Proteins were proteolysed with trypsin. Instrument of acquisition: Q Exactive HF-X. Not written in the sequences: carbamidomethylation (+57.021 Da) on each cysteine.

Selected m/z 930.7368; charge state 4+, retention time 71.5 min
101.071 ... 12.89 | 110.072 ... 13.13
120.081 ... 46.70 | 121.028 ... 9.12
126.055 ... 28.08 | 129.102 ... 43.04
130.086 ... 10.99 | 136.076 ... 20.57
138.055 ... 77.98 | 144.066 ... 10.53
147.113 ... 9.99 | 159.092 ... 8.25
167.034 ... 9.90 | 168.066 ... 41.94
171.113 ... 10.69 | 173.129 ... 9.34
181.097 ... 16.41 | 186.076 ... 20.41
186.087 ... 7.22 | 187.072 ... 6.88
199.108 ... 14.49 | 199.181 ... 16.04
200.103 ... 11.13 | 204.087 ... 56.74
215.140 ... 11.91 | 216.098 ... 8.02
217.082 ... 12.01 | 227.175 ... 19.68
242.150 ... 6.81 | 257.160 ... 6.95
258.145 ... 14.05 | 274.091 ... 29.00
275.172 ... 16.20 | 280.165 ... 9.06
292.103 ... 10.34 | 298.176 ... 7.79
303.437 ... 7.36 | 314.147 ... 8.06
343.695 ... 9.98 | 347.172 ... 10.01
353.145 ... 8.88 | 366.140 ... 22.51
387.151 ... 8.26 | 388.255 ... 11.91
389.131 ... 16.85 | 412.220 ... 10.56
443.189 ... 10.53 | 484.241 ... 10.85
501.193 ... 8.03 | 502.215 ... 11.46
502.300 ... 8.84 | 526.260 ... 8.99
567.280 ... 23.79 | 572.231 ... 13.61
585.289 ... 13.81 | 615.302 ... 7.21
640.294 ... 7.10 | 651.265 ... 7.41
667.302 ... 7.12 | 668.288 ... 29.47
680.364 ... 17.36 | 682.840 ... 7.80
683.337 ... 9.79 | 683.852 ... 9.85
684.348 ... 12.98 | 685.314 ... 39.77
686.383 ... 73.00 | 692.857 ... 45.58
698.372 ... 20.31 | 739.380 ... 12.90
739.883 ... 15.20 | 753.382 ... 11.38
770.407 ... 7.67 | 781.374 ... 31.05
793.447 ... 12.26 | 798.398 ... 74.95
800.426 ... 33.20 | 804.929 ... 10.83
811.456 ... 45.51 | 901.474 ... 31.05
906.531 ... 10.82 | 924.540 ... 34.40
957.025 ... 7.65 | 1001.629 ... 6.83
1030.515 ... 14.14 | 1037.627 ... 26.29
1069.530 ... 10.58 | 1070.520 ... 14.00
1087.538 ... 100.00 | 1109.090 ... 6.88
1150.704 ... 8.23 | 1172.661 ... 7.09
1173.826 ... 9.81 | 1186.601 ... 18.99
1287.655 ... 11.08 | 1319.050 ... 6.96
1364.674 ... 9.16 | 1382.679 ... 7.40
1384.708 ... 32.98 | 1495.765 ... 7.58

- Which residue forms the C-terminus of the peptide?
  Lysine (K)

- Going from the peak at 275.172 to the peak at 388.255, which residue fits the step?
  Peak-to-peak difference 113.083; matches leucine or isoleucine (L/I), residue mass 113.084.

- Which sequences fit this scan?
  ANQEELLPEGSITLIILLTDGDPTVGETNPSNIQK
Conf.: firm, 99%
Alternative assignments: none

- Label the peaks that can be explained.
  101.071 -> imm Q | 129.102 -> y1-H2O+ | 130.086 -> y1-NH3+ | 147.113 -> y1+ | 171.113 -> int PT-CO | 181.097 -> int PT-H2O | 186.087 -> b2+ | 187.072 -> int EG | 199.108 -> int PT | 199.181 -> int LL-CO | 215.140 -> int IT | 216.098 -> int TN | 217.082 -> int TD | 227.175 -> int LL | 242.150 -> int IQ | 257.160 -> y2-H2O+ | 258.145 -> y2-NH3+ | 275.172 -> y2+ | 280.165 -> int PTV-H2O | 298.176 -> int PTV | 314.147 -> b3+ | 343.695 -> y6++ | 387.151 -> int QEE | 388.255 -> y3+ | 389.131 -> int TDGD | 412.220 -> int PSNI | 443.189 -> b4+ | 484.241 -> int PEGSI | 501.193 -> int NQEE | 502.300 -> y4+ | 572.231 -> b5+ | 585.289 -> y11-NH3++ | 667.302 -> b6-H2O+ | 668.288 -> b6-NH3+ | 683.852 -> y13-H2O++ | 684.348 -> y13-NH3++ | 685.314 -> b6+ | 686.383 -> y6+ | 692.857 -> y13++ | 770.407 -> a7+ | 781.374 -> b7-NH3+ | 798.398 -> b7+ | 800.426 -> y7+ | 901.474 -> y8+ | 1030.515 -> y9+ | 1069.530 -> y10-H2O+ | 1070.520 -> y10-NH3+ | 1087.538 -> y10+ | 1186.601 -> y11+ | 1287.655 -> y12+ | 1364.674 -> b13-H2O+ | 1382.679 -> b13+ | 1384.708 -> y13+ | 1495.765 -> b14+

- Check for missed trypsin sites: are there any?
  Missed cleavages: none.